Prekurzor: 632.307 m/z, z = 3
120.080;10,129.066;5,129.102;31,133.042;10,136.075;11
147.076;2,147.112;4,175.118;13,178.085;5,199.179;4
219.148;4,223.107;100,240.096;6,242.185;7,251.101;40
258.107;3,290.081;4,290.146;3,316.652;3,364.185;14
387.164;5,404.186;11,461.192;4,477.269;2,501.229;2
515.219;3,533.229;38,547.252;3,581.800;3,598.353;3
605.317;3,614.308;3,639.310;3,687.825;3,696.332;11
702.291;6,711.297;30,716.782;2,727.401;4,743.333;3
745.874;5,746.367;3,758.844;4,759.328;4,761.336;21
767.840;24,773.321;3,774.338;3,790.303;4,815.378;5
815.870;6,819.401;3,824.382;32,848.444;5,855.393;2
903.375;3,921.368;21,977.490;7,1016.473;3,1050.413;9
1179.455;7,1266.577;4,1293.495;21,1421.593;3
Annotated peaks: 147.112 y1, 605.317 y5, 581.800 y10²⁺, 639.310 y11²⁺, 696.332 y12²⁺, 745.874 y13²⁺, 819.401 y14²⁺, 258.107 b2, 129.102 y1-H2O, 687.825 y12-NH3²⁺, 240.096 b2-H2O, 387.164 b3-H2O, 120.080 immonium F
Best hit: EQFVNDTDNVKLESEK
Reliability: probable
Mods: none
Chemical formula: C80H127N21O32
Matched intensity: 14%
Source protein: SWI/SNF chromatin remodeling complex subunit swsn-7 (swsn-7, Q09441)
Precursor neutral mass: 1893.899 Da

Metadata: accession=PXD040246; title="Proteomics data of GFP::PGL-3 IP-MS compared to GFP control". Origin (species): Caenorhabditis elegans. Conditions of this sample: material: embryos; treatment: heat stress (26 °C); extract: GFP-Trap immunoprecipitation. Protein cleavage by trypsin. How were the spectra acquired? On Orbitrap Exploris 480, using HCD.